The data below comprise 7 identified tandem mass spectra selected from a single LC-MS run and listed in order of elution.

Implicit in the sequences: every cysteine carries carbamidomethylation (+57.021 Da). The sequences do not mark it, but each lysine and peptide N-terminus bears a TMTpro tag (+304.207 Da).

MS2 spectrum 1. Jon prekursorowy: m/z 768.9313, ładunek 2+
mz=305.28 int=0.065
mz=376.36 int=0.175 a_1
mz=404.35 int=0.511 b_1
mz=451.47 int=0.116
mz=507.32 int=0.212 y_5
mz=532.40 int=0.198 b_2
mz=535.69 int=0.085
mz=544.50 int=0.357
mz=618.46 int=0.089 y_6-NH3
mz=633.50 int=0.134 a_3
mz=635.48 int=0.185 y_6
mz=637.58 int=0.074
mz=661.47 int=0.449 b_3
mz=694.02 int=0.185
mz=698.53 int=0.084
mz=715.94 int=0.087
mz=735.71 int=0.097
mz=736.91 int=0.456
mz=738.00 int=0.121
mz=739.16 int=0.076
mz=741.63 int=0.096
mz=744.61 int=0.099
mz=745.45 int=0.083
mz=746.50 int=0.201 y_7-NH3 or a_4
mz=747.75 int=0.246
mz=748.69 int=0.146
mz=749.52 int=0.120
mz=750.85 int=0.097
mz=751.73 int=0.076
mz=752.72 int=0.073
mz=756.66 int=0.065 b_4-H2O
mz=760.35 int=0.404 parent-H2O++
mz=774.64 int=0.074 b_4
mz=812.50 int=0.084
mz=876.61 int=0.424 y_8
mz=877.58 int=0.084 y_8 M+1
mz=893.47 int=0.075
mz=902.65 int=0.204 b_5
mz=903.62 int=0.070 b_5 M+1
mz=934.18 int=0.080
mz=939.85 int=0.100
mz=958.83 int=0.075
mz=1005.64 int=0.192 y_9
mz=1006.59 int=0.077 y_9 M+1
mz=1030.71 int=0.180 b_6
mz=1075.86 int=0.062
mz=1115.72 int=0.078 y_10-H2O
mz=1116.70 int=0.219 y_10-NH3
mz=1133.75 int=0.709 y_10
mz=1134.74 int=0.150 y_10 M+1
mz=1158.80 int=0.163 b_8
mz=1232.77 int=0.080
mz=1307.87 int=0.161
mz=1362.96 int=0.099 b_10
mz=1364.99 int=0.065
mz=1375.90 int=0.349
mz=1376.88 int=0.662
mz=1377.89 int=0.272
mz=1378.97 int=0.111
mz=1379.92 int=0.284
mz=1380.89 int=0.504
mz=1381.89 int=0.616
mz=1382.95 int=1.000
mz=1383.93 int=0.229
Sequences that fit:
#1 VQELQQGAFGR (99%)
PTMs: only the fixed ones | Precursor error: +6.5 ppm | Order not shown by the fragments: G7-A8, F9-G10

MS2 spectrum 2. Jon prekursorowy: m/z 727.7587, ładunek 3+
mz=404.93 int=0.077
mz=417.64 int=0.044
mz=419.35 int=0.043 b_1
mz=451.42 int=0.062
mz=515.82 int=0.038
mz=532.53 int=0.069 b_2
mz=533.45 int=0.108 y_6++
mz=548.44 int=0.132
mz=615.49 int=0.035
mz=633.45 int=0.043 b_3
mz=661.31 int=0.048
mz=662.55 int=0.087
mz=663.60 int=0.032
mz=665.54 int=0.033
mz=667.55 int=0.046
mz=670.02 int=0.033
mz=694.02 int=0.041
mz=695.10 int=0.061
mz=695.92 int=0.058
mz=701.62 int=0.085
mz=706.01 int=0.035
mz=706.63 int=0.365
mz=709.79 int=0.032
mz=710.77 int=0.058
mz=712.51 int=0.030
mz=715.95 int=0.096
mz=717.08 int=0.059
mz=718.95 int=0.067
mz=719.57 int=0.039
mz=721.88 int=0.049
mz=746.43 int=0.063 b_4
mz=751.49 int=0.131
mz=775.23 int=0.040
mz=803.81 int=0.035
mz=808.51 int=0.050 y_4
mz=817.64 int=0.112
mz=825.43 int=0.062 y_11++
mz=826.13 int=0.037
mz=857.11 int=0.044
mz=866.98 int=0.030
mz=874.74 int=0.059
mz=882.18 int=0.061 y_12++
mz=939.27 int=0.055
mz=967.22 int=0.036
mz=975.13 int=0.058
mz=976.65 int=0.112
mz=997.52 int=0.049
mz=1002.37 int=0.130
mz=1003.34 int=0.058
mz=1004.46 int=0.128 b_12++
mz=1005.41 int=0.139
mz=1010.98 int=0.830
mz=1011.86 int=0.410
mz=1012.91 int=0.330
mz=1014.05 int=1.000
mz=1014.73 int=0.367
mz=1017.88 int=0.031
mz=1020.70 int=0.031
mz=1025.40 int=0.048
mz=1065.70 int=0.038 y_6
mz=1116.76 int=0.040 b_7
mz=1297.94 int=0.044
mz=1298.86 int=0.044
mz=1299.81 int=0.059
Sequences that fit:
#1 NLTLQLEQESNKR (90%)
PTMs: only the fixed ones | Precursor error: +6.1 ppm | Order not shown by the fragments: Q5-E7, Q8-E9, S10-K12

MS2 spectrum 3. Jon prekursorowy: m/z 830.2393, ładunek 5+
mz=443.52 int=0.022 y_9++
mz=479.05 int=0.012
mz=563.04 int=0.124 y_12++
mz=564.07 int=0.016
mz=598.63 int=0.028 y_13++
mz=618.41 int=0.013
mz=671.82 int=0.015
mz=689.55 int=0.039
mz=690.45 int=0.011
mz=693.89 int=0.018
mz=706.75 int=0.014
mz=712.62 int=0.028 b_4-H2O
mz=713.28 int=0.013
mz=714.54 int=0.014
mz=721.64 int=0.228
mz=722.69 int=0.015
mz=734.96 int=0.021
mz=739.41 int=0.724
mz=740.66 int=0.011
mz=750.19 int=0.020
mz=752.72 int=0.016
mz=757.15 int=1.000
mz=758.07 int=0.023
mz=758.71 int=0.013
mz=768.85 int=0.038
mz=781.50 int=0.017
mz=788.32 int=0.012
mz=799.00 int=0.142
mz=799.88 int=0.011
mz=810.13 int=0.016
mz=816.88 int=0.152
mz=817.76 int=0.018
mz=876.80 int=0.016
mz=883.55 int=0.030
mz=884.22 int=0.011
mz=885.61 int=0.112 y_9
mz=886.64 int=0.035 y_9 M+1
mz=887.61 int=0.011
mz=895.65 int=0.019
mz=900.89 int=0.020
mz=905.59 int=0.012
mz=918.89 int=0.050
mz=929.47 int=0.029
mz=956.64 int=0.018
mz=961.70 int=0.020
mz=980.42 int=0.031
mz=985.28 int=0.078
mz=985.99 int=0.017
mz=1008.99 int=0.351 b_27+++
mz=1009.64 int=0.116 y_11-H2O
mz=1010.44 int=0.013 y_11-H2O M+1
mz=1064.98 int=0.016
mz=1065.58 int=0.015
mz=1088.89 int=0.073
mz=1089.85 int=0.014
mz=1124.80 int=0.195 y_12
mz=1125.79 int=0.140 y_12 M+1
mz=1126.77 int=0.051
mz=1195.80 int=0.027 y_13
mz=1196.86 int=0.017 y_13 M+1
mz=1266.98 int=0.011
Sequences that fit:
#1 SLPQGHFQERPETHSVPAPGGPAAQAAPAAPGLSLGEGR (90%)
PTMs: only the fixed ones | Precursor error: +6.8 ppm | Order not shown by the fragments: S1-A26, P28-A30, P31-R39

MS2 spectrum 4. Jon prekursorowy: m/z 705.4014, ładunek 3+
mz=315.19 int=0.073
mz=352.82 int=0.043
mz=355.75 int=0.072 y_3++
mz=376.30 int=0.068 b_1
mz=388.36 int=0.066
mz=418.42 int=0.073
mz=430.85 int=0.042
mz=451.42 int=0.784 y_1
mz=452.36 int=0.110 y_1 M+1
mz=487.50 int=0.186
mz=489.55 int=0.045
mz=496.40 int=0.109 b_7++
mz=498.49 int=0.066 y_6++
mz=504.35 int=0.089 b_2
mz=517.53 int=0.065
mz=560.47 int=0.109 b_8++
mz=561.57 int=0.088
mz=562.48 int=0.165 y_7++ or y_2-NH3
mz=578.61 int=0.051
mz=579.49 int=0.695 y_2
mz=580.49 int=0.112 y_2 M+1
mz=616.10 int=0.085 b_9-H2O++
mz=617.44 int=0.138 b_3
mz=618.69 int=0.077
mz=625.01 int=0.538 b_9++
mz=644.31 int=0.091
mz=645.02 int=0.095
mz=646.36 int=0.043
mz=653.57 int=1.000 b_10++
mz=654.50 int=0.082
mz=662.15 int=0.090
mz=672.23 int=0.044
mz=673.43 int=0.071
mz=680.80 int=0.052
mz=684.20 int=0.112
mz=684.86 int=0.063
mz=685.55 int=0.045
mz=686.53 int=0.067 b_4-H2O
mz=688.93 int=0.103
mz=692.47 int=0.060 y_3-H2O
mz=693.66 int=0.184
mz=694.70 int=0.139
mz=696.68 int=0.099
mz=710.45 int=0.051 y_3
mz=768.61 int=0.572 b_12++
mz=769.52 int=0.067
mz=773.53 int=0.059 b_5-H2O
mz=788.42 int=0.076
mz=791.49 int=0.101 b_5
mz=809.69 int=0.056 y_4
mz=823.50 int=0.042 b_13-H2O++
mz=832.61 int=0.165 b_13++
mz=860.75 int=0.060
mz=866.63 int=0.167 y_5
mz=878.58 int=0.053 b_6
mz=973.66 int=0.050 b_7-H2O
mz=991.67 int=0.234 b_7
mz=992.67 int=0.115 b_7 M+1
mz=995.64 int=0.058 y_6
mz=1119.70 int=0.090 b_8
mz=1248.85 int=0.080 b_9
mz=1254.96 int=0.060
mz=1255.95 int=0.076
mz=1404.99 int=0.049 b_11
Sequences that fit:
#1 AQLSSSLQEGVMQK (99%)
PTMs: only the fixed ones | Precursor error: +5.9 ppm | Order not shown by the fragments: none

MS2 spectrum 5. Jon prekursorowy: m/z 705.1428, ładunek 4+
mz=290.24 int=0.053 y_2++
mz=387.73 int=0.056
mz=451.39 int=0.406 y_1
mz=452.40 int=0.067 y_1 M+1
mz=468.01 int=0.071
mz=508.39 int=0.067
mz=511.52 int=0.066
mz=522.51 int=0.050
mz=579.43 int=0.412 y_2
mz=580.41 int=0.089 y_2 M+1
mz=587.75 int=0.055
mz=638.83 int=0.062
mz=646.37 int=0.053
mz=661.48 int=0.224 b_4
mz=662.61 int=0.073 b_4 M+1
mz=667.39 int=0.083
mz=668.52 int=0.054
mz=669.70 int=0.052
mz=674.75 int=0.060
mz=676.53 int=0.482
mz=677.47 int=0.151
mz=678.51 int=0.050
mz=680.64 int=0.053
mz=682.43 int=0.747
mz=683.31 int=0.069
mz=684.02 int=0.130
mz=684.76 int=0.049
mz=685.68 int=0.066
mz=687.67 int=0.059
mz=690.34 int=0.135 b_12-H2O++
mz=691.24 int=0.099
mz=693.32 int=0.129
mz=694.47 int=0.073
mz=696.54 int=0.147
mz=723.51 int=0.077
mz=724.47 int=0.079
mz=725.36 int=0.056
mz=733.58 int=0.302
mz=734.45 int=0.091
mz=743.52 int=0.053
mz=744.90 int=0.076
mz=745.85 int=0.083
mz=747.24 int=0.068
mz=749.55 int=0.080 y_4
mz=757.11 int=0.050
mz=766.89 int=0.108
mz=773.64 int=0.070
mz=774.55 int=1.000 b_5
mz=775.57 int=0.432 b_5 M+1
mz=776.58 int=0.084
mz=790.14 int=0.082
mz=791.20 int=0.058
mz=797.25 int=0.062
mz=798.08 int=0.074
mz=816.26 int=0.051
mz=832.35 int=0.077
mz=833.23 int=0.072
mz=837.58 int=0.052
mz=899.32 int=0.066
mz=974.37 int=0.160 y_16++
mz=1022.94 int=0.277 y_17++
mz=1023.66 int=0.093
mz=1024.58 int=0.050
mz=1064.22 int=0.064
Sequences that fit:
#1 VDAALPPGEGSVVNWSGQGLQK (90%)
PTMs: only the fixed ones | Precursor error: +3.7 ppm | Order not shown by the fragments: V1-A4, P7-Q18, G19-L20

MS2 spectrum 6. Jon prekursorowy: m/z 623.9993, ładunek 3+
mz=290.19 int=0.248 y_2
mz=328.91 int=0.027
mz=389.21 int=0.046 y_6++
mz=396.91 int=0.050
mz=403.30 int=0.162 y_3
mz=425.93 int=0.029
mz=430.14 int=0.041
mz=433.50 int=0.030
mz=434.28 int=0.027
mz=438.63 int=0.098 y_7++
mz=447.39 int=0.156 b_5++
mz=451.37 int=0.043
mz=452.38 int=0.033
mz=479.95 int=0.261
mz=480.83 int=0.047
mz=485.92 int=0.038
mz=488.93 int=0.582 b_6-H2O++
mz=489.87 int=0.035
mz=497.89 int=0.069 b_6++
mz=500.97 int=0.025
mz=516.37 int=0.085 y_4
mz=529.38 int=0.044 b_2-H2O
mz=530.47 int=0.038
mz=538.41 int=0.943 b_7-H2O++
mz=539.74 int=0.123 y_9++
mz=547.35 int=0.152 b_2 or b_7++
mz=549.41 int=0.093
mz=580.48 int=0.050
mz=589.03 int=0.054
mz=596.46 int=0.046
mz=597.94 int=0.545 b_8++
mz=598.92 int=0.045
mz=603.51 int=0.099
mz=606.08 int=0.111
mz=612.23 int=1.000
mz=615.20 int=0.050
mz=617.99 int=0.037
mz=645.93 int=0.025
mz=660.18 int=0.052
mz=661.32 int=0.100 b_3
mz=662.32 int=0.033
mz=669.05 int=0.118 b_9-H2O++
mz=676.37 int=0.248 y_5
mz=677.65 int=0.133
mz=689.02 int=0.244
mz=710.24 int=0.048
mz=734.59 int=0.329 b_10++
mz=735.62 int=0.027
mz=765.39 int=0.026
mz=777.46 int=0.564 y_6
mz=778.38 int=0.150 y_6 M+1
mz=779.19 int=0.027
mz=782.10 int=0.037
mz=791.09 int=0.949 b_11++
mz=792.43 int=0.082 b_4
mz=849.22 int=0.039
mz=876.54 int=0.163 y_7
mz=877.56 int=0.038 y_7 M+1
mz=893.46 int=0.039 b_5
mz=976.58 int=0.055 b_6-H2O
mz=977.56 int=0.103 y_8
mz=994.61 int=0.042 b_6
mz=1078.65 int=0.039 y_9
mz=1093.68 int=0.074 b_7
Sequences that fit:
#1 EINMTTVTCLLDR (99%)
PTMs: only the fixed ones | Precursor error: +5.3 ppm | Order not shown by the fragments: E1-N3, D12-R13

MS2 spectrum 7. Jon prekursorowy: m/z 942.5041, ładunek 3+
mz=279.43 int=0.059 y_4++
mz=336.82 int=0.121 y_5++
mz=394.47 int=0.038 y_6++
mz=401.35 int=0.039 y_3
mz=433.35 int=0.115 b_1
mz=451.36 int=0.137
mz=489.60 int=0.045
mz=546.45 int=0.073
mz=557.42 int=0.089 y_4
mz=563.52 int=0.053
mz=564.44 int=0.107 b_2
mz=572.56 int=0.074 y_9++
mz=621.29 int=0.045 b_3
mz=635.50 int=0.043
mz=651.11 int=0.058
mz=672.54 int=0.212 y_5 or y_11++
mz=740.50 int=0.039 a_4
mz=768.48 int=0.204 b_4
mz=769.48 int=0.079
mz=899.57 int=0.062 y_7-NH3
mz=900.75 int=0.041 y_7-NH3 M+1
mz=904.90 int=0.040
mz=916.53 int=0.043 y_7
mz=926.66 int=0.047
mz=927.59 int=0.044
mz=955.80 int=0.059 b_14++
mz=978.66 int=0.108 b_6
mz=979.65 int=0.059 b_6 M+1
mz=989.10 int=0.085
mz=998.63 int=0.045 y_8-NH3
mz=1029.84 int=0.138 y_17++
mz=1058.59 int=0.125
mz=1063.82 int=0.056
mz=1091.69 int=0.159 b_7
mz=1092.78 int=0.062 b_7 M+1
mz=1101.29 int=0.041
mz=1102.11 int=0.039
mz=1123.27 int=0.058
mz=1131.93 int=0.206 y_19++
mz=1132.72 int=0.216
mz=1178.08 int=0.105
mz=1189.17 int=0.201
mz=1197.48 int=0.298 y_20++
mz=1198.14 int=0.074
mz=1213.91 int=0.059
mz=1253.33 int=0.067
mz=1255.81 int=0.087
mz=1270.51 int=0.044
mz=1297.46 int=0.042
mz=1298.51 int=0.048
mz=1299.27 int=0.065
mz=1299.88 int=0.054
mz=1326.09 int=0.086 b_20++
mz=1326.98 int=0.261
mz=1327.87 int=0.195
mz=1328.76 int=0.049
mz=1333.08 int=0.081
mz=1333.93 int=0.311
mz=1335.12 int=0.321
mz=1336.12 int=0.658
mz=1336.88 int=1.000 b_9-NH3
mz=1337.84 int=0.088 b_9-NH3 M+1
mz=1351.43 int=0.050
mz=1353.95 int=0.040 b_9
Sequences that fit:
#1 QMGFPLIYVEAEQVEDDRLLR (99%)
PTMs: only the fixed ones | Precursor error: +5.3 ppm | Order not shown by the fragments: P5-L6, Y8-V9, E10-E12, Q13-V14

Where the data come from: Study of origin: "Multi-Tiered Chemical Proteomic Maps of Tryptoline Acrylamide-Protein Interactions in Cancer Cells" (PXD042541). The sample comes from Homo sapiens. The study maps protein targets of stereochemically defined, alkyne-tagged tryptoline acrylamide electrophiles (stereoprobes) in human cancer cells. It combines protein-directed and cysteine-directed activity-based protein profiling of compound-treated cells. Each run appears to combine several compound treatments in one multiplexed sample. Experimental condition: strain: Ramos; material: cells. The peptides result from digestion with trypsin. Precursor fragmentation: CID. Fragments were measured at unit resolution, so match them within 0.5 m/z.